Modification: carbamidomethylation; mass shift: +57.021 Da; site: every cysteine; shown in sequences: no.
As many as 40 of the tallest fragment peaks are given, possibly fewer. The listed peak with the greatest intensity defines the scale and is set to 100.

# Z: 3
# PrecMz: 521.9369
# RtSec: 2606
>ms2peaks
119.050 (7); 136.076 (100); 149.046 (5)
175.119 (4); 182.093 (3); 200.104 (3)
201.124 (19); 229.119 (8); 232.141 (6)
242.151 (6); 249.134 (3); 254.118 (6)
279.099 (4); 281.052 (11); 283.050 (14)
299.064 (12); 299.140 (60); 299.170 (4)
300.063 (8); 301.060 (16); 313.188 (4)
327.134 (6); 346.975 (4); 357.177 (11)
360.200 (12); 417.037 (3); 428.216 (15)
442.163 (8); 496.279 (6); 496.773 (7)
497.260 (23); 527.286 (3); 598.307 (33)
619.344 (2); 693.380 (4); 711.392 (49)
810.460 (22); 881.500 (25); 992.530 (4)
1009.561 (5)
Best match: YYDLQAVLTHQGR
Certainty: 0.99
Modified residues: none
Theoretical neutral mass: 1562.7841 Da
Intensity explained: 83%
Backbone bonds with an ion: 11 of 12
Protein match: Ubiquitin carboxyl-terminal hydrolase 14 (USP14, P54578)
Position in protein: 417-429
Precursor neutral mass: 1562.789 Da
Peak annotations: Imm-Y 136.076; a2 299.140; y6 711.392; y5 598.307; y8 881.500; y4 497.260; y7 810.460; DL-CO internal 201.124; DLQA internal 428.216; y3 360.200; DLQ internal 357.177; DL internal 229.119; b3 442.163; y9-NH3++ 496.773; y2 232.141; y9-H2O++ 496.279; b2 327.134; LQ internal 242.151; y9 1009.561; y1 175.119; YD internal 279.099; LQA internal 313.188; QAV internal 299.170; y6-H2O 693.380; y9-NH3 992.530; QA internal 200.104; y4++ 249.134; y11++ 619.344

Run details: The material is from Homo sapiens. Fragmentation type: HCD.